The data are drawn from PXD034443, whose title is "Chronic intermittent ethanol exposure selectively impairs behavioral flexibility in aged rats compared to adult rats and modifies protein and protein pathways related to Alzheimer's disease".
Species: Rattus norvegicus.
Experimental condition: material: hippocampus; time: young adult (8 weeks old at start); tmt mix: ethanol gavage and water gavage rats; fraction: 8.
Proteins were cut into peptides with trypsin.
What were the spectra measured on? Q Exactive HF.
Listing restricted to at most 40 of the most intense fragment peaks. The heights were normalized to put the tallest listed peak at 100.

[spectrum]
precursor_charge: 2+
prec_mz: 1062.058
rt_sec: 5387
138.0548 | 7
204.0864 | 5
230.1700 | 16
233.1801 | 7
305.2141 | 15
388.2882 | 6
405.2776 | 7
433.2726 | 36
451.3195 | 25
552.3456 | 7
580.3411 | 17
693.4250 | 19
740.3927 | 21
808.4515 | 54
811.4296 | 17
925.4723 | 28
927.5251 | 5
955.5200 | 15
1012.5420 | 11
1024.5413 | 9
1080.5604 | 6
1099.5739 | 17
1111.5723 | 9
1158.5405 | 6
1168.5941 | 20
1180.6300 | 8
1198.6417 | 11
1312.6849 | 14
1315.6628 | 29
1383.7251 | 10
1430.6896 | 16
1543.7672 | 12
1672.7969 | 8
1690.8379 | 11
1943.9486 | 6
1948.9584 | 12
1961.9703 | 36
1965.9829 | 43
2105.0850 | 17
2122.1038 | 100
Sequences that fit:
1. (tmtpro)-QFLDFGSVNAC(cam)EK(tmtpro) (prob. 0.99)
Modified residues: a TMTpro tag on the N-terminus, carbamidomethylation on C11 and a TMTpro tag on K13
Calculated mass: 2122.1014 Da
Intensity explained: 61%
Bonds covered: 11 of 12
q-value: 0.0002
From protein: [Pyruvate dehydrogenase (acetyl-transferring)] kinase isozyme 1, mitochondrial (Pdk1, Q63065)
Residues: 61-73
Species: Rattus norvegicus
Observed mass: 2122.101 Da
Order not fixed by the main ion series: C11-E12
Peak assignments: 808.4515 [b4], 433.2726 [b1], 1315.6628 [y9], 925.4723 [y5], 451.3195 [y1], 740.3927 [y3], 1168.5941 [y8], 693.4250 [b3], 811.4296 [y4], 1099.5739 [b7], 580.3411 [b2], 1430.6896 [y10], 955.5200 [b5], 305.2141 [tag ion], 1312.6849 [b9], 1690.8379 [y12], 1198.6417 [b8], 1012.5420 [b6], 1383.7251 [b10], 1024.5413 [y6], 1111.5723 [y7], 1180.6300 [b8-H2O], 1672.7969 [b12], 405.2776 [a1], 552.3456 [a2], 927.5251 [a5]